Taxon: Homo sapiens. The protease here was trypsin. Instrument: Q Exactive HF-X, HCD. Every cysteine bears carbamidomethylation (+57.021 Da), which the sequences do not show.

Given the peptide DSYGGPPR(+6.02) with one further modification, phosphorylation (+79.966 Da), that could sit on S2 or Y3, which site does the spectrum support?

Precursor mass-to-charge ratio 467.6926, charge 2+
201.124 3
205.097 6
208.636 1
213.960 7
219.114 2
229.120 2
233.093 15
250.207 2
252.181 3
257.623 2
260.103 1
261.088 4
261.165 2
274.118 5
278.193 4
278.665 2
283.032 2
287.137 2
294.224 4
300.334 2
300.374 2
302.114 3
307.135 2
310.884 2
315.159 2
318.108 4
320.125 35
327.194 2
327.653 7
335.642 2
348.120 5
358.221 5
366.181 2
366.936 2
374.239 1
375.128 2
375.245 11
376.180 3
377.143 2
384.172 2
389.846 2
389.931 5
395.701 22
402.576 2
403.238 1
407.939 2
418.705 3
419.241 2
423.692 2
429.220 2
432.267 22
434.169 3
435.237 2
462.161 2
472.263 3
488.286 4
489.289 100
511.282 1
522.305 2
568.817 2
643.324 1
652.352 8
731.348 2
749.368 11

Localization to S2 is in line with b(2) at 283.032 and y(6) at 652.352; localization to Y3 is not. The modification is on S2: DS(+79.97)YGGPPR(+6.02).

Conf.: near certain, 99%
Fragment annotation: 261.17 (y(2)-NH3), 278.19 (y(2)), 283.03 (b(2)), 348.12 (b(3)-H3PO4), 358.22 (y(3)-NH3), 375.25 (y(3)), 418.71 (precursor-H3PO4^2+), 432.27 (y(4)), 462.16 (b(5)-H3PO4), 472.26 (y(5)-NH3), 489.29 (y(5)), 652.35 (y(6))